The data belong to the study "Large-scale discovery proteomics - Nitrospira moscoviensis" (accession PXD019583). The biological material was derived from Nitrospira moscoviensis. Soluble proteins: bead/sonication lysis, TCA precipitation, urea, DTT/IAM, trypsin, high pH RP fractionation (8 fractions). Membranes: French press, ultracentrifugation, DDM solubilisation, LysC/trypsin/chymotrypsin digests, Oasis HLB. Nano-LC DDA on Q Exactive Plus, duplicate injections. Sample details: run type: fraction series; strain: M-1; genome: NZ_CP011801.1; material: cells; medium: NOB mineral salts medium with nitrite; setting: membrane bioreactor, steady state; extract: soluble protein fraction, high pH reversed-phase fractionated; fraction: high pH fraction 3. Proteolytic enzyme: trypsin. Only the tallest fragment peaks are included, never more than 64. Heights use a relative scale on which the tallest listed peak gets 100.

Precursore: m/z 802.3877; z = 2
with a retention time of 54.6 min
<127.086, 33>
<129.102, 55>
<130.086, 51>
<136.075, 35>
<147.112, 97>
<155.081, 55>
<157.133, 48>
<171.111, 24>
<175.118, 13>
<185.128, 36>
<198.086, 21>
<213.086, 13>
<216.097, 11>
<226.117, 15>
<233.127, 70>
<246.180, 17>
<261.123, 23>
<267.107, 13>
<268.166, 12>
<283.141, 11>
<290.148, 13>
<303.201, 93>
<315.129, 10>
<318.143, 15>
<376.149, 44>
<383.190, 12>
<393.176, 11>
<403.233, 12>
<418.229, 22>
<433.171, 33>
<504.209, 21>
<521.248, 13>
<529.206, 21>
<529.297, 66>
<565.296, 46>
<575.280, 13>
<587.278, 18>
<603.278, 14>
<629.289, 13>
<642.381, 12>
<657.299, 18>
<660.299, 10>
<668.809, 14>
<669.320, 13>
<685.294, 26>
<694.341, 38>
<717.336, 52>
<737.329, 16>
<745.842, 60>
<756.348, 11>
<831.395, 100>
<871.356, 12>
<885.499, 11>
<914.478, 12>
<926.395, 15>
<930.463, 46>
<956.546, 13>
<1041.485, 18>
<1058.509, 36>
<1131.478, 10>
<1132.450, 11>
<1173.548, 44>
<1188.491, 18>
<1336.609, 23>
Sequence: IGPYDQVHEFDGVK
Certainty: 0.99
Modified residues: none | Molecular formula: C73H106N18O23 | Monoisotopic mass: 1602.7678 Da | Intensity explained: 70% | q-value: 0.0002 | Source protein: FeS cluster assembly protein (iscA, A0A0K2GJ83) | Order not shown by the fragments: D5-Q6
Fragment ions:
- int GP-CO, 127.086
- y1-H2O, 129.102
- y1-NH3, 130.086
- imm(Y), 136.075
- y1, 147.112
- int GP, 155.081
- b2, 171.111
- int PY-CO, 233.127
- y2, 246.180
- int PY, 261.123
- int HE, 267.107
- b3, 268.166
- y3, 303.201
- int GPY, 318.143
- int PYD, 376.149
- y4, 418.229
- int GPYD, 433.171
- int PYDQ, 504.209
- y9-NH3++, 521.248
- int HEFD, 529.206
- y5, 565.296
- y10++, 587.278
- int PYDQV, 603.278
- y11-NH3++, 660.299
- y11++, 668.809
- y6, 694.341
- y12++, 717.336
- y13-NH3++, 737.329
- y13++, 745.842
- b7-NH3, 756.348
- y7, 831.395
- y8, 930.463
- y10, 1173.548
- y11, 1336.609